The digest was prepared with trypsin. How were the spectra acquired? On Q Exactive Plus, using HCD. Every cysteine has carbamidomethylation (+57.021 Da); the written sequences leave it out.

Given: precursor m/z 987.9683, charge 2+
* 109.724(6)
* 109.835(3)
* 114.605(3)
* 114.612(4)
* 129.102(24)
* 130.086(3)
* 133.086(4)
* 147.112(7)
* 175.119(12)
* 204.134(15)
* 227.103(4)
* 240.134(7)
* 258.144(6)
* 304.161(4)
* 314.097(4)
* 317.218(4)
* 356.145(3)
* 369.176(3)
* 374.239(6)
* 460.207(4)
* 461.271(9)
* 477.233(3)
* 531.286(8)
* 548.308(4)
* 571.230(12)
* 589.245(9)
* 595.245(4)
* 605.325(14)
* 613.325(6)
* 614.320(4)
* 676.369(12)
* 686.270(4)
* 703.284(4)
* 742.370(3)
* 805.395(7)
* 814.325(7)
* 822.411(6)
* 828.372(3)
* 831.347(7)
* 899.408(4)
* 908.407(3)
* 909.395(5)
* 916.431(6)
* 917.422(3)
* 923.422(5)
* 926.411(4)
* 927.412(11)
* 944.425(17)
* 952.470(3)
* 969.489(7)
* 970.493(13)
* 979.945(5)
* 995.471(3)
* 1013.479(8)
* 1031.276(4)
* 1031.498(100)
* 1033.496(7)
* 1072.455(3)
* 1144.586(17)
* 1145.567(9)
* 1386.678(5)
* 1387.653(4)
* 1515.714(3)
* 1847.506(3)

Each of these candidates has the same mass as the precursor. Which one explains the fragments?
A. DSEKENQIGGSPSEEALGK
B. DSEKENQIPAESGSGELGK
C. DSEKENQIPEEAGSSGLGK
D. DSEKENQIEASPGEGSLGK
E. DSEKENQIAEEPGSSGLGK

Select C (DSEKENQIPEEAGSSGLGK).

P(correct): 99%
Peak labels: {"y11": 1031.498, "y1-H2O": 129.102, "y12": 1144.586, "b8": 944.425, "y2": 204.134, "y7": 605.325, "b5-H2O": 571.230, "y8": 676.369, "b8-NH3": 927.412, "y5": 461.271, "b5": 589.245, "y11-H2O": 1013.479, "y6-NH3": 531.286, "y1": 147.112, "EK-H2O internal": 240.134, "y9": 805.395, "b7": 831.347, "b7-NH3": 814.325, "y16²⁺": 822.411, "y4": 374.239, "y10-H2O": 916.431, "EK internal": 258.144, "y14": 1386.678, "b8-H2O": 926.411, "y6": 548.308, "b3-H2O": 314.097, "b6": 703.284, "PE internal": 227.103, "b6-NH3": 686.270, "b4": 460.207, "y3": 317.218, "y15": 1515.714, "y10-NH3": 917.422, "y1-NH3": 130.086, "PEE internal": 356.145}